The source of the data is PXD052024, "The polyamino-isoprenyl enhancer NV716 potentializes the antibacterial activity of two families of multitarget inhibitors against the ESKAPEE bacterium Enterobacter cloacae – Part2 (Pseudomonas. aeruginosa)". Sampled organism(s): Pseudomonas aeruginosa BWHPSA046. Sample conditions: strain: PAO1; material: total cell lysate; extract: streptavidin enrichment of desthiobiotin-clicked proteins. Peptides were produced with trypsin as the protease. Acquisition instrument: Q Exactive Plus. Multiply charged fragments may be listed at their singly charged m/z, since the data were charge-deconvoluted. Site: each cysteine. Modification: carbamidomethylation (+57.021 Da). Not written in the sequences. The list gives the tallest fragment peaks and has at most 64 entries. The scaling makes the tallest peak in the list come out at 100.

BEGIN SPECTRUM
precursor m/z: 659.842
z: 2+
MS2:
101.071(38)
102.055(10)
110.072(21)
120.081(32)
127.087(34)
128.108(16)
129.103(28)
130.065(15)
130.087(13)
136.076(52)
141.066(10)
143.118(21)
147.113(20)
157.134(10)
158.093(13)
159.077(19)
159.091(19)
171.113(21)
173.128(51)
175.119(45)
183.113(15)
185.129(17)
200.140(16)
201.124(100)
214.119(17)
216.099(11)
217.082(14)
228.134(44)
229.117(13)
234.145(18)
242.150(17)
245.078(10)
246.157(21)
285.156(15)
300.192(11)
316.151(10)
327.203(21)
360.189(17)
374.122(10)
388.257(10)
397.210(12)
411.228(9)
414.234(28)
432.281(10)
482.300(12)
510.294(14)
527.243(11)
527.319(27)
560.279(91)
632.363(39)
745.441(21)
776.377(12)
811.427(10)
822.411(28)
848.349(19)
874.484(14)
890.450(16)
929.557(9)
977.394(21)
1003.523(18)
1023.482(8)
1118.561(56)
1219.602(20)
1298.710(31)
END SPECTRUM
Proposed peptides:
  VTDEEIAEVVSK, 99%
Formula: C56H95N13O23
Monoisotopic mass: 1317.6664 Da
Backbone bonds with an ion: 9 of 11
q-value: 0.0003
Observed mass: 1317.669 Da
Residues the ladder does not order: A7-E8
Annotation:
147.113: y1+
234.145: y2+
432.281: y4+
632.363: y6+
745.441: y7+
874.484: y8+
1003.523: y9+
1118.561: y10+
1219.602: y11+
201.124: b2+
316.151: b3+
129.103: y1-H2O+
130.087: y1-NH3+
183.113: b2-H2O+
173.128: a2+
374.122: internal DEE
102.055: E immonium